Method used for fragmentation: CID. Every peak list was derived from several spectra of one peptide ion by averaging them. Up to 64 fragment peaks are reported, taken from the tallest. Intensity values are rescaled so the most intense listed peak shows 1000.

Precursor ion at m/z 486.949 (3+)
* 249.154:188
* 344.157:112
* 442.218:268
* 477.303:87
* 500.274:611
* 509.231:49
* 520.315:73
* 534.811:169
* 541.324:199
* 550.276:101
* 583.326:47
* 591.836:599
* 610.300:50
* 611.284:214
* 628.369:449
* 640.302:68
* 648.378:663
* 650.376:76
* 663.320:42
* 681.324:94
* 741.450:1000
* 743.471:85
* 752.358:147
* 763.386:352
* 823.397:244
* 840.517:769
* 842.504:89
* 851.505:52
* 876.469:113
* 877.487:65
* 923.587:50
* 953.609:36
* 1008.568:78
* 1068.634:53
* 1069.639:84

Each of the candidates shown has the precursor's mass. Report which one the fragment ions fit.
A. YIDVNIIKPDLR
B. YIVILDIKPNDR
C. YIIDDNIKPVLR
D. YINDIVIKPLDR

Best fit: D

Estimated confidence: confident, 99%
Fragment assignments: 249.154 a2, 442.218 internal-NDIV, 477.303 y8^2+, 500.274 y4, 534.811 y9^2+, 583.326 y10-NH3^2+, 591.836 y10^2+, 628.369 y5, 648.378 y11^2+, 741.450 y6, 840.517 y7, 953.609 y8, 1068.634 y9